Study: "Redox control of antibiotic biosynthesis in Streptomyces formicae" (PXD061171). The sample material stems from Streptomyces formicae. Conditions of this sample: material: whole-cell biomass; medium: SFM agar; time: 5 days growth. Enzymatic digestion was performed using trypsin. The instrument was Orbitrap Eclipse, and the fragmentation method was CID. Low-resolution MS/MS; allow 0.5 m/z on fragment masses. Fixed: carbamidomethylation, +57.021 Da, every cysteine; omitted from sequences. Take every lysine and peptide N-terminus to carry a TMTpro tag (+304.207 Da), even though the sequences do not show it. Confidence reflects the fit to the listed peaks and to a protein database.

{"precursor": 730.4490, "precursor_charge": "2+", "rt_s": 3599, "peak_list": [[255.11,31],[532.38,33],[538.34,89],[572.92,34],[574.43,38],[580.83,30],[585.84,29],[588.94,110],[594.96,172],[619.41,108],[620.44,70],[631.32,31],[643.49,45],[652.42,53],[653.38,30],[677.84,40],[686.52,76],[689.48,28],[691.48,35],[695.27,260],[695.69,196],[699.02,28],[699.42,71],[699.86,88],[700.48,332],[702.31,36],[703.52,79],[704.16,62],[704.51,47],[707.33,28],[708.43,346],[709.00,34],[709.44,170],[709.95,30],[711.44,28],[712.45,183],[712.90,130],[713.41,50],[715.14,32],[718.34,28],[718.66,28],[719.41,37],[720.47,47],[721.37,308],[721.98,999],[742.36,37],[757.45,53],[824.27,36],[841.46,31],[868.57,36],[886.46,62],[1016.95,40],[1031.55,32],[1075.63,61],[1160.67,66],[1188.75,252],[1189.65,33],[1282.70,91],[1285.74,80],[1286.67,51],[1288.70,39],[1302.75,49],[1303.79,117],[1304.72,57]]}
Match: LREVATTLPR
ID confidence: 0.99
Mods: only the fixed ones
Chemical formula: C58[13C]7H115N17[15N]2O18
Precursor error: -0.6 ppm
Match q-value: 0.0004
From protein: Amidase (KY5_0557, A0A291Q255)
Residues: 328-337
Neutral mass: 1458.883 Da
Fragment ions:
- 721.37: precursor-H2O²⁺
- 1188.75: b8
- 594.96: b8²⁺
- 538.34: b7²⁺
- 1285.74: b9
- 703.52: b3
- 686.52: b3-NH3
- 886.46: y8
- 1075.63: b7
- 757.45: y7
- 1286.67: b9 iso1
- 574.43: b2
- 868.57: y8-H2O
- 1189.65: b8 iso1
- 255.11: y2-NH3